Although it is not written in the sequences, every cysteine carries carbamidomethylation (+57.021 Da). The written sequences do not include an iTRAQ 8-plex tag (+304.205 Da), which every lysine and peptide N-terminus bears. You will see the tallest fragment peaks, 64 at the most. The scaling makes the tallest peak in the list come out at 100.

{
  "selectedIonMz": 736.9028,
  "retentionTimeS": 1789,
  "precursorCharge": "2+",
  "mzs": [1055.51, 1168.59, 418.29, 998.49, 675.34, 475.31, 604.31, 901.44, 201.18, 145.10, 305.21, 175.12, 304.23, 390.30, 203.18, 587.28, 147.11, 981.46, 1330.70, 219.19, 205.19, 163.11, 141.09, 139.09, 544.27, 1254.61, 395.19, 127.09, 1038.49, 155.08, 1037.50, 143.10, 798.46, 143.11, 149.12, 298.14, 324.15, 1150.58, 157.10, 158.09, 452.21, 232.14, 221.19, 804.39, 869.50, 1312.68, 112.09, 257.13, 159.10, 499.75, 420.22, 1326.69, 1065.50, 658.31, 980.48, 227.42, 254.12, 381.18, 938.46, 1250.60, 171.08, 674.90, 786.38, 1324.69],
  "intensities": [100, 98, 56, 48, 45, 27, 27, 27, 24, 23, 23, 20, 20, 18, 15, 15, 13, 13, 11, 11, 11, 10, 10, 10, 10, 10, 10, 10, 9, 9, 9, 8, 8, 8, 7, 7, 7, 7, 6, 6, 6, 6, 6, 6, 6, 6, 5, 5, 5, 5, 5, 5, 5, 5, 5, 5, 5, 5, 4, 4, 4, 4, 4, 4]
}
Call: LGPPEAPSSTGR (prob. 99%)
PTMs: only the fixed ones | Elemental formula: C56[13C]7H105N18[15N]O21 | Calculated monoisotopic mass: 1471.7938 Da | Error: -1.8 ppm | Matched intensity: 56% | Bond coverage: 9 of 11 | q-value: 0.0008 | Residues the ladder does not order: P7-S8, S9-T10
Peak assignments: 175.12 is y1, 232.14 is y2, 420.22 is y4, 604.31 is y6, 675.34 is y7, 804.39 is y8, 901.44 is y9, 998.49 is y10, 499.75 is y10(2+), 1055.51 is y11, 418.29 is b1, 475.31 is b2, 798.46 is b5, 869.50 is b6, 158.09 is y1-NH3, 587.28 is y6-NH3, 658.31 is y7-NH3, 786.38 is y8-H2O, 980.48 is y10-H2O, 981.46 is y10-NH3, 1037.50 is y11-H2O, 1038.49 is y11-NH3, 390.30 is a1, 127.09 is int. GP-CO, 155.08 is int. GP, 298.14 is int. PEA, 324.15 is int. PPE, 381.18 is int. GPPE, 395.19 is int. PPEA, 112.09 is imm(R-NH3)

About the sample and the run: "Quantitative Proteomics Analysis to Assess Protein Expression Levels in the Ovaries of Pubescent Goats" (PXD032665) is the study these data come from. Sample from Capra hircus. Recorded for this sample: strain: Anhui white goat; material: ovary; itraq mix: prepubertal and pubertal ovaries. Digested with trypsin. Recorded on Q Exactive HF.